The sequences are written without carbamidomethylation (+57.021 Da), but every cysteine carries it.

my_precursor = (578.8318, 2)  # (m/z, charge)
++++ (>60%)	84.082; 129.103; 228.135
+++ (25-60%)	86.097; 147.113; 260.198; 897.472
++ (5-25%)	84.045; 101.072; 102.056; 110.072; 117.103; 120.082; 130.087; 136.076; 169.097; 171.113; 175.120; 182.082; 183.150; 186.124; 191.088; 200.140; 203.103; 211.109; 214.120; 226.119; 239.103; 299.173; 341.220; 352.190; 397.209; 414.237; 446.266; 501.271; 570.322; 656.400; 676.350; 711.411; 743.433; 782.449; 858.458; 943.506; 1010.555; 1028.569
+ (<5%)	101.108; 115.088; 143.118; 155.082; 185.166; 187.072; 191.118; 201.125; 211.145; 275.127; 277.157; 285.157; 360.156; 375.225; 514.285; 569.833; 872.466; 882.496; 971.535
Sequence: KGLDSPIADLK (prob. 99%)
Theoretical neutral mass: 1155.6499 Da | Protein's organism: Streptomyces rimosus
What each peak is:
  147.113 y1
  260.198 y2
  375.225 y3
  446.266 y4
  656.400 y6
  743.433 y7
  858.458 y8
  1028.569 y10
  186.124 b2
  414.237 b4
  501.271 b5
  711.411 b7
  782.449 b8
  897.472 b9
  1010.555 b10
  129.103 y1-18
  130.087 y1-17
  169.097 b2-17
  397.209 b4-17
  101.108 a1
  569.833 prec-18^2
  570.322 prec-17^2
  84.082 immonium K-17
  86.097 immonium L/I

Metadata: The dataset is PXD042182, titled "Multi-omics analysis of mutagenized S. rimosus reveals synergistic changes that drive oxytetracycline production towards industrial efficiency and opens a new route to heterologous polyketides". Source organism: Streptomyces rimosus subsp. rimosus. Conditions of this sample: material: cells. Protease used: trypsin. Measured on Q Exactive HF. These are deconvoluted peaks, so an ion of higher charge, the precursor included, can appear at its 1+ m/z.